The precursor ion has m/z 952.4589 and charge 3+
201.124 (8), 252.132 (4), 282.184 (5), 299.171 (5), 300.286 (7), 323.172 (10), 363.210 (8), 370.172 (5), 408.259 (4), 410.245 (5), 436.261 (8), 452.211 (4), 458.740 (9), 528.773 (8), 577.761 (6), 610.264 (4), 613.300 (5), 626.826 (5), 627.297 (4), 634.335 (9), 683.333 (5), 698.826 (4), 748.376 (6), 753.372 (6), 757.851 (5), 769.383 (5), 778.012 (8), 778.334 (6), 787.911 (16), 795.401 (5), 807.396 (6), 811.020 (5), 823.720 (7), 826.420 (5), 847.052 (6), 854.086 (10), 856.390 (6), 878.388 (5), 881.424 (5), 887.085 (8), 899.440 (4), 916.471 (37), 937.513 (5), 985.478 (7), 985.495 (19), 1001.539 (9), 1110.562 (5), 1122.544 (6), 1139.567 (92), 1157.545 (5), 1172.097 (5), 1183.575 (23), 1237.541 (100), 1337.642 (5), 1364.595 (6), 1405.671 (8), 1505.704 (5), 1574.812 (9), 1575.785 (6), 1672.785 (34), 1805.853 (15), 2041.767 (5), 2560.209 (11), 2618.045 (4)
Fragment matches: 410.245 -> y3 | 634.335 -> y5 | 748.376 -> y6 | 916.471 -> y8 | 458.740 -> y8²⁺ | 1237.541 -> y11 | 1672.785 -> y16 | 937.513 -> b10 | 1183.575 -> b12 | 1337.642 -> b14 | 899.440 -> y8-NH3 | 985.495 -> y9-H3PO4 | 1139.567 -> y11-H3PO4 | 610.264 -> y11-H2O²⁺ | 626.826 -> y12-H3PO4²⁺ | 1574.812 -> y16-H3PO4 | 787.911 -> y16-H3PO4²⁺ | 1172.097 -> y23-H3PO4²⁺ | 807.396 -> b9-NH3 | 252.132 -> int(PGP) | 323.172 -> int(PGPA) | 370.172 -> int(PANS)
Sequence: ATGQGPLAQLMDPGPALPGS[+79.9663]PANSHTQR[+6.0201]
Match confidence: 0.90
Chemical formula: C111[13C]6H190N37O42PS; Mass error: +0.7 ppm; Protein: AP-4 complex accessory subunit RUSC2 (RUSC2, Q8N2Y8); Position in protein: 637-664; Protein's organism: Homo sapiens; Order taken from the database: A1-L10, M11-D12, P13-G14, P15-L17, P18-S20, P21-A22, S24-H25, T26-R28

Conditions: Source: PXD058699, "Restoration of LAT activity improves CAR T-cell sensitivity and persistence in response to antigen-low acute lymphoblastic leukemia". Taxonomy: Homo sapiens. Protein digestion was performed with trypsin. Instrument | Q Exactive HF-X. Note that fragments of known charge are reported as if singly charged.